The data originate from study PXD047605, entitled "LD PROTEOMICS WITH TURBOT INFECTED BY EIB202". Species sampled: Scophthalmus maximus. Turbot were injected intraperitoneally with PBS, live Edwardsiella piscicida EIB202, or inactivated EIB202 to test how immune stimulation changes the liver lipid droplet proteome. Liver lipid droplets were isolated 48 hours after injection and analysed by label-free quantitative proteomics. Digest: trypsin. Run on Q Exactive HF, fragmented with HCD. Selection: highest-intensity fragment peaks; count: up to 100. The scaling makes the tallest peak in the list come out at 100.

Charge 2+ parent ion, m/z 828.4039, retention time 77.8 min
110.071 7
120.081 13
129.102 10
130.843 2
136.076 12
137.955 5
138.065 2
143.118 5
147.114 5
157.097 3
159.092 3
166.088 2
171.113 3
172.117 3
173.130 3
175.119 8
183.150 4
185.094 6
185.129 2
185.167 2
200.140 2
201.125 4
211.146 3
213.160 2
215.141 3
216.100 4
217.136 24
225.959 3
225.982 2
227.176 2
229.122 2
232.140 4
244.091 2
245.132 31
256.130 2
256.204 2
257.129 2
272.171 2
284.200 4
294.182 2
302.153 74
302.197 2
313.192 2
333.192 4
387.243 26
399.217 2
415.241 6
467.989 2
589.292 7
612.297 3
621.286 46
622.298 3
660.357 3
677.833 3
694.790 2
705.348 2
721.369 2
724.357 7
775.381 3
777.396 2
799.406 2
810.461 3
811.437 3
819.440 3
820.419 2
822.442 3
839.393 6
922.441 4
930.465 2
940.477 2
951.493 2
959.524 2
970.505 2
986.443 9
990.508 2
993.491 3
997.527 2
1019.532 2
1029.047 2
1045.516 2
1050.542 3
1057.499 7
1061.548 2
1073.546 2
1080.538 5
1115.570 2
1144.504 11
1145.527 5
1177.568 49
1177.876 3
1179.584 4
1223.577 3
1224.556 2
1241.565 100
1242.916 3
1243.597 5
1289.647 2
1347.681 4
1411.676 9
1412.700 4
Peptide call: MLGLPSAFDM(+15.99)MLTGR (confidence 50%); else MLGLPSAFDMM(+15.99)LTGR (confidence 50%)
Positional isomers that this scan does not fully resolve.
Measured neutral mass: 1654.793 Da
Peak annotations for the first candidate: 175.119 (y1), 232.140 (y2), 333.192 (y3), 724.357 (y6), 986.443 (y8), 1144.504 (y10), 1241.565 (y11), 621.286 (y11++), 677.833 (y12++), 1411.676 (y13), 245.132 (b2), 302.153 (b3), 415.241 (b4), 775.381 (y7-CH4SO), 922.441 (y8-CH4SO), 1177.568 (y11-CH4SO), 1224.556 (y11-NH3), 589.292 (y11-CH4SO++), 1347.681 (y13-CH4SO), 217.136 (a2), 387.243 (a4), 143.118 (internal LG-CO), 157.097 (internal PS-CO), 171.113 (internal LG), 183.150 (internal LP-CO), 185.094 (internal PS), 211.146 (internal LP), 215.141 (internal LT), 256.130 (internal PSA), 120.081 (Imm-F)